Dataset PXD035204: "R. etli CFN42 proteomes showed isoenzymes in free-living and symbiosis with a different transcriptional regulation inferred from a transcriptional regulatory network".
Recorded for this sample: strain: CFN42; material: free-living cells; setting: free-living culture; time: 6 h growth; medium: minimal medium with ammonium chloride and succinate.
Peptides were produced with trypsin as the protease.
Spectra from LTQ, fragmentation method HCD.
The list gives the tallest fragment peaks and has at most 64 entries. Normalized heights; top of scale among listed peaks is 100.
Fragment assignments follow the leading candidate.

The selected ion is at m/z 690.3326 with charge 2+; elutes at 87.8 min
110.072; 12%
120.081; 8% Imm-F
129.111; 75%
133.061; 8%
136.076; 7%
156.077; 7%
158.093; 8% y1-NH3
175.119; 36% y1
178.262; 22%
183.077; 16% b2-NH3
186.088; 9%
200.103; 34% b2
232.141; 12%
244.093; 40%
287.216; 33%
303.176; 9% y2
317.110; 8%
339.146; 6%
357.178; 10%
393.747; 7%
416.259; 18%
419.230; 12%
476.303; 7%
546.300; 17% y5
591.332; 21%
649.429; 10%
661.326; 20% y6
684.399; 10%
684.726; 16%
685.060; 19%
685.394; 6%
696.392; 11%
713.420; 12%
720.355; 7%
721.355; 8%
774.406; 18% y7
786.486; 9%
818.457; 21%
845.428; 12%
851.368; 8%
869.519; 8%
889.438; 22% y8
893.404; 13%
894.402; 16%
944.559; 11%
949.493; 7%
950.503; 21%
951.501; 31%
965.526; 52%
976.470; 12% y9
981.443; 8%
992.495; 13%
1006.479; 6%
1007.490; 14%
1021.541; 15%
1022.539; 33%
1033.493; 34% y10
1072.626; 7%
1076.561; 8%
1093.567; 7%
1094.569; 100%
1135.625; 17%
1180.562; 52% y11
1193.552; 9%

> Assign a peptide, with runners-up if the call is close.
AQFGSDLDAATQR
Posterior probability: 99%
Other candidates: n/a

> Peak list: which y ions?
y1, y2, y5, y6, y7, y8, y9, y10 and y11.

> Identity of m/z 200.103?
The peak at m/z 200.103 comes from b2, that is, the first 2 residues (AQ), charge 1+.

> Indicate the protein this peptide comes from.
ATP synthase subunit alpha (atpA, Q2K3G8), residues 404 to 416.

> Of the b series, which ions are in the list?
b2.